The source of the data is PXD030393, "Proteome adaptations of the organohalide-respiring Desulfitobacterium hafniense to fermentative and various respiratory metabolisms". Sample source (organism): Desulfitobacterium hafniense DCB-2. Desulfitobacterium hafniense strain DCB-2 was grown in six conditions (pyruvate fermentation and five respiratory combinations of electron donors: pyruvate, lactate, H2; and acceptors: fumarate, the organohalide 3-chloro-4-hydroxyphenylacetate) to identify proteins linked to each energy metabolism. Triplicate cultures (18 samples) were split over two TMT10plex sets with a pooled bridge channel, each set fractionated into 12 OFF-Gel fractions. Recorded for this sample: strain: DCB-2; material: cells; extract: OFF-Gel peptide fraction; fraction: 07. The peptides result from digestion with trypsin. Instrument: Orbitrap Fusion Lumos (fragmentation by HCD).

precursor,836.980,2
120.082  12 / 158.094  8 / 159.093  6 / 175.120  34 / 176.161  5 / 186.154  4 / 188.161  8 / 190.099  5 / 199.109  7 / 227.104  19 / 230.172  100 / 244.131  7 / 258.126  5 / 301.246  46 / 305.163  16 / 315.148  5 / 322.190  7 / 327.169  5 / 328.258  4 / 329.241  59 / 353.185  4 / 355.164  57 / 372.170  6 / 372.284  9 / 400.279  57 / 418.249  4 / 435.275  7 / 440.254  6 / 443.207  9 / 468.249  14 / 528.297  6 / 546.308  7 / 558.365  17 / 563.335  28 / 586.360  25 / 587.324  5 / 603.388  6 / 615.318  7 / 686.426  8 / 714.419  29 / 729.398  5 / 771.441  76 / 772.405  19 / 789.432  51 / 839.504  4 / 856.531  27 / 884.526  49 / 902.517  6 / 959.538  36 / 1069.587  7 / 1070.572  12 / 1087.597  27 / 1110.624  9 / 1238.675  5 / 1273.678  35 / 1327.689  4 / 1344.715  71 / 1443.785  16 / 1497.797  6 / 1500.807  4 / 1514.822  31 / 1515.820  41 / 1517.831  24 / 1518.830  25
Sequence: [TMT6plex]-VAWQGIPEQLFR
Est. probability: 99%
PTMs: a TMT 6/10/11-plex tag on the N-terminus; Chemical formula: C76[13C]4H122N19[15N]O19; Explained intensity: 82%; Protein match: ABC transporter related (Dhaf_3888, B8FSB6); Taxon: Desulfitobacterium hafniense; Observed mass: 1671.945 Da; Order not shown by the fragments: P7-E8
Assigned peaks: 230.17 = tag ion | 771.44 = b5 | 1344.72 = y11 | 329.24 = b1 | 400.28 = b2 | 355.16 = internal PEQ | 789.43 = y6 | 884.53 = b6 | 301.25 = a1 | 959.54 = y8 | 1273.68 = y10 | 175.12 = y1 | 714.42 = b4 | 563.34 = y4 | 856.53 = a6 | 1087.60 = y9 | 586.36 = b3 | 227.10 = internal PE | 772.41 = y6-17 | 558.37 = a3 | 305.16 = y2-17 | 468.25 = internal IPEQ | 1070.57 = y9-17 | 120.08 = imm(F) | 372.28 = a2 | 1110.62 = b8 | 443.21 = internal AWQG | 686.43 = a4 | 158.09 = y1-17 | 1069.59 = y9-18 | 199.11 = internal PE-28 | 435.28 = y3 | 322.19 = y2 | 615.32 = internal PEQLF | 546.31 = y4-17 | 902.52 = y7 | 159.09 = imm(W) | 372.17 = internal WQG | 258.13 = internal AW | 1238.68 = b9 | 315.15 = internal WQ | 1327.69 = y11-17 | 418.25 = y3-17